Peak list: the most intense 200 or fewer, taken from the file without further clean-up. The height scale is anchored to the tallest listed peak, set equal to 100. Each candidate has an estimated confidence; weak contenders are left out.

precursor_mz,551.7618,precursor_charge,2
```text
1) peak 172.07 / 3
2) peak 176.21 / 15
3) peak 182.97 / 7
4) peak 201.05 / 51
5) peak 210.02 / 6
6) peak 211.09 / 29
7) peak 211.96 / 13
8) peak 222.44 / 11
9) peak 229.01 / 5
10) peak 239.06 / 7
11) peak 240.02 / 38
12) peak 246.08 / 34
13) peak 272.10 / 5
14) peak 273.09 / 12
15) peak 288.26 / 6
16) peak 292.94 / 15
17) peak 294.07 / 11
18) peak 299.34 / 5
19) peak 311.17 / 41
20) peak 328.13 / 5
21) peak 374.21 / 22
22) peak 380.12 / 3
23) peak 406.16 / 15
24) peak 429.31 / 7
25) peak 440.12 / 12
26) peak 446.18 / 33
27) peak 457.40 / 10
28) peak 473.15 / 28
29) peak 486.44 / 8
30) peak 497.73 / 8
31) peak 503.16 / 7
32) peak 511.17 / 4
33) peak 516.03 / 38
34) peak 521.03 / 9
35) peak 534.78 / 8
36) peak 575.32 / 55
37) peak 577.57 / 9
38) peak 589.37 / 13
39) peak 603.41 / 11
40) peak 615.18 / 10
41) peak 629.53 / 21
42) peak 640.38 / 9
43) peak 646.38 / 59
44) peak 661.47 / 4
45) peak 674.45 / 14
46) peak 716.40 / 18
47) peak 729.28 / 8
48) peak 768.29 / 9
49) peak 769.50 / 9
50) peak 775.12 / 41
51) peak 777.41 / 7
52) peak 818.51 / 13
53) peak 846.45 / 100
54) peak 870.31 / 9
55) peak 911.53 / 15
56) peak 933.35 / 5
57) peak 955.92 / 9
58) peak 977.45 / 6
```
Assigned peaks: 239.06 (b(2)-H2O+), 240.02 (b(2)-NH3+), 246.08 (y(2)+), 288.26 (y(5)++), 299.34 (y(3)-H2O+), 311.17 (b(3)-NH3+), 328.13 (b(3)+), 440.12 (b(4)-NH3+), 446.18 (y(4)+), 457.40 (b(4)+), 511.17 (b(5)-NH3+), 575.32 (y(5)+), 640.38 (b(6)-NH3+), 646.38 (y(6)+), 768.29 (b(7)-H2O+), 775.12 (y(7)+), 846.45 (y(8)+)
Assignment: QQAEAEEAAR
Estimated probability: 99%
Formula: C43H71N15O19 | Error: +3.6 ppm | Explained intensity: 47% | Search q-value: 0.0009 | Measured neutral mass: 1101.509 Da

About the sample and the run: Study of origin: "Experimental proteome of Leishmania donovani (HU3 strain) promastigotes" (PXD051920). Taxon: Leishmania donovani. The sample: strain: HU3; material: promastigote cells; time: mid-logarithmic growth phase; medium: RPMI with 10% fetal bovine serum and hemin. Enzymatic digestion was performed using trypsin. For these measurements the instrument was LTQ Orbitrap Velos. MS2 resolution: low (0.5 m/z tolerance).